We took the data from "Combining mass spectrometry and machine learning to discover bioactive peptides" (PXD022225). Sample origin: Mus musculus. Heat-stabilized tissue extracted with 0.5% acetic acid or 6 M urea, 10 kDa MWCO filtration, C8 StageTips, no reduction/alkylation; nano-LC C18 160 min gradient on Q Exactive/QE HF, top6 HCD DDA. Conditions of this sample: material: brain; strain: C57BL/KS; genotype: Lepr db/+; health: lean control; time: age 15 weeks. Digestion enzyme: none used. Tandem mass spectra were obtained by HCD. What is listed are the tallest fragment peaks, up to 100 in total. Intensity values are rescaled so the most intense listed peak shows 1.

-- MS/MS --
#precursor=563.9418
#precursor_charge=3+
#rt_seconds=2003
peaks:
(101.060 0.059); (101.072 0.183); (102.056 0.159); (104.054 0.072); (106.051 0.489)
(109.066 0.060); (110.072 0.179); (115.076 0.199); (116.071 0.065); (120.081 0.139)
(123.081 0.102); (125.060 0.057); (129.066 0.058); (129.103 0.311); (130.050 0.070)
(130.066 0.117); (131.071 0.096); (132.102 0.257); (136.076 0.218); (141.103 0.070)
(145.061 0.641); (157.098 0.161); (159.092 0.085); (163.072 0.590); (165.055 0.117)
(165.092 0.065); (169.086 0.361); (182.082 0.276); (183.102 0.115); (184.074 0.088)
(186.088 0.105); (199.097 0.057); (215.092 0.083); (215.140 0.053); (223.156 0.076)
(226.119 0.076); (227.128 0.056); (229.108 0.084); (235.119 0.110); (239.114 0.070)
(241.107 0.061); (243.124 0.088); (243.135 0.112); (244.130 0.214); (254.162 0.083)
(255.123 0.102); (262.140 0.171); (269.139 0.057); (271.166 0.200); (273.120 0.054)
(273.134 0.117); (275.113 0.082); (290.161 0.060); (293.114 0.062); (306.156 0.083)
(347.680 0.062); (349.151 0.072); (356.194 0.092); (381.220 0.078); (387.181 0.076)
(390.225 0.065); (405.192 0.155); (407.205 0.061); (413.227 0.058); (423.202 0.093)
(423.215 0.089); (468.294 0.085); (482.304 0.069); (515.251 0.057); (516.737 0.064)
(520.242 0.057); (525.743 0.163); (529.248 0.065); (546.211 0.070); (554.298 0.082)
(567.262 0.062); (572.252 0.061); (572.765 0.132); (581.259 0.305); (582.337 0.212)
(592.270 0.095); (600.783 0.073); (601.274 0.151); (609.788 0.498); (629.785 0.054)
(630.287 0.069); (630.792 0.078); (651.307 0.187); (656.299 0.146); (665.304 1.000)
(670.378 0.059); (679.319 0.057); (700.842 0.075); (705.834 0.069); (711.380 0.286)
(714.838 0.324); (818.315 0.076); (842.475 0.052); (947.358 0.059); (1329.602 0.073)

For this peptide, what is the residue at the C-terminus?
Serine, S.

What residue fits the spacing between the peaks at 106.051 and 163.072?
Gap 57.021: glycine (G), residue mass 57.021.

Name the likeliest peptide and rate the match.
APHTPHETWSGQVVGS, probability 99%

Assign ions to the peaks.
101.072 -> imm Q | 102.056 -> imm E | 106.051 -> y(1) | 110.072 -> imm H | 141.103 -> a(2) | 145.061 -> y(2)-H2O | 159.092 -> imm W | 163.072 -> y(2) | 244.130 -> y(3)-H2O | 262.140 -> y(3) | 273.120 -> internal-SGQ | 306.156 -> b(3) | 407.205 -> b(4) | 520.242 -> b(9)-H2O++ | 529.248 -> b(9)++ | 572.765 -> b(10)++ | 592.270 -> b(11)-H2O++ | 601.274 -> b(11)++ | 656.299 -> b(12)-H2O++ | 665.304 -> b(12)++ | 705.834 -> b(13)-H2O++ | 714.838 -> b(13)++ | 1329.602 -> b(12)